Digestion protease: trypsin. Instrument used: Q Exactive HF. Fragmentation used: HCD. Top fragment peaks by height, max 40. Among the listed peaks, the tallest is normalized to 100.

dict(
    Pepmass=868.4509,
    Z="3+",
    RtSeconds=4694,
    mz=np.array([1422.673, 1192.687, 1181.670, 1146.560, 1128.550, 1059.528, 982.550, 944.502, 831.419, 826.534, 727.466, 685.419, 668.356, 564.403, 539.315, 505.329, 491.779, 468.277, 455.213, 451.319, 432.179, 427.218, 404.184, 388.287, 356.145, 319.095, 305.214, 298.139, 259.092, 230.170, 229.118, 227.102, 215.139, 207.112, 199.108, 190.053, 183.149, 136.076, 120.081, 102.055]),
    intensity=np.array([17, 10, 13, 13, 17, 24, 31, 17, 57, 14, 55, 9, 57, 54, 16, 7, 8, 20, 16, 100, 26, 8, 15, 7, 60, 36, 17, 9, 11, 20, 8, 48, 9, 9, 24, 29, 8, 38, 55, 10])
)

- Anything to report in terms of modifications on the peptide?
  Affirmative: a TMTpro tag on the N-terminus and a TMTpro tag on K16.

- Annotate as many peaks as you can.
  - E immonium, 102.055
- F immonium, 120.081
- Y immonium, 136.076
- internal EP-CO, 199.108
- internal EP, 227.102
- internal LD, 229.118
- internal EE, 259.092
- whole tag, 305.214
- internal EPE, 356.145
- y1, 451.319
- internal PEEV, 455.213
- b1, 468.277
- b2, 539.315
- y2, 564.403
- b3, 668.356
- y3, 727.466
- y4, 826.534
- b4, 831.419
- b5, 944.502
- b6, 1059.528
- b7-H2O, 1128.550
- b7, 1146.560
- y7, 1181.670
- b9, 1422.673

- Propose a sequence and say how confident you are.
  (tmtpro)-YAEYLDSFEPEEVYLK(tmtpro)
ID confidence: 0.99
Alternatives: none found

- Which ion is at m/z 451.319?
  It is y1 at m/z 451.319: the last residue (K), charge 1+.

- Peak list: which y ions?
  y1, y2, y3, y4 and y7.